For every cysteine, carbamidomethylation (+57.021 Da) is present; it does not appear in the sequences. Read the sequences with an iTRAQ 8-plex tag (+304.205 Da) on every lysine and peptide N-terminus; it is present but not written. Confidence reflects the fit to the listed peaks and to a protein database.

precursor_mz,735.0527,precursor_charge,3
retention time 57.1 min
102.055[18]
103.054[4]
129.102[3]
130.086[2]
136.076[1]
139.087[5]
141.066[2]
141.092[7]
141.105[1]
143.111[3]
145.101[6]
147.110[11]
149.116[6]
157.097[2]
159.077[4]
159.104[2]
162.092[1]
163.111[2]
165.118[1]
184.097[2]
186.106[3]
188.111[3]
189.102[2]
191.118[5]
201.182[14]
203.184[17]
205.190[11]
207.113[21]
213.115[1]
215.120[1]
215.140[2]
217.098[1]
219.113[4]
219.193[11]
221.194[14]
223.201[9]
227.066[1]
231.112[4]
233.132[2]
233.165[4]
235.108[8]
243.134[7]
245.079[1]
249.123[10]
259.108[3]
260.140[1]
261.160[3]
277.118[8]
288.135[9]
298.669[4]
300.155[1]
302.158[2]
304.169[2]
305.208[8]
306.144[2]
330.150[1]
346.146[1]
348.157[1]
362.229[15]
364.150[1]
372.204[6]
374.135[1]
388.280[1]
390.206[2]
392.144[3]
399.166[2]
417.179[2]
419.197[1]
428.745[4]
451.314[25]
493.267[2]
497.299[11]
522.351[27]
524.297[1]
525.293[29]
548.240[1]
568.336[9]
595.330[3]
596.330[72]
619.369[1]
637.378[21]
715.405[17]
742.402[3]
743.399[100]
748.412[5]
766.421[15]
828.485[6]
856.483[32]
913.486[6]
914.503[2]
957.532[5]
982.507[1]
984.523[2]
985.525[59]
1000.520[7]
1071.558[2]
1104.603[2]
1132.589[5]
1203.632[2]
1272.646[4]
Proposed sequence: GYAFIEFASFEDAK
Certainty: confident, 99%
Other possibilities: -
Modified residues: only the fixed ones; Chemical formula: C90[13C]14H151N21[15N]2O29; Intensity explained: 75%; Bonds covered: 13 of 13; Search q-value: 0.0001; Order not fixed by the main ion series: none
Identified fragments: 451.314 y1, 522.351 y2, 637.378 y3, 766.421 y4, 913.486 y5, 1000.520 y6, 1071.558 y7, 362.229 b1, 525.293 b2, 596.330 b3, 743.399 b4, 856.483 b5, 985.525 b6, 1132.589 b7, 1203.632 b8, 619.369 y3-H2O, 748.412 y4-H2O, 982.507 y6-H2O, 1272.646 b9-H2O, 497.299 a2, 568.336 a3, 715.405 a4, 828.485 a5, 957.532 a6, 141.066 internal AS-H2O, 159.077 internal AS, 191.118 internal AF-CO, 207.113 internal YA-CO, 219.113 internal AF, 233.165 internal FI-CO, 235.108 internal YA, 243.134 internal IE, 249.123 internal EF-CO, 259.108 internal EF-H2O, 261.160 internal FI, 277.118 internal EF, 288.135 internal FAS-H2O, 306.144 internal FAS, 364.150 internal SFE, 392.144 internal FED, 102.055 imm(E), 136.076 imm(Y), 305.208 tag ion

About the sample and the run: The sample was prepared from Capra hircus. Sample conditions: strain: Anhui white goat; material: ovary; itraq mix: prepubertal and pubertal ovaries. Protein digestion was performed with trypsin. Analysis was carried out on Q Exactive HF.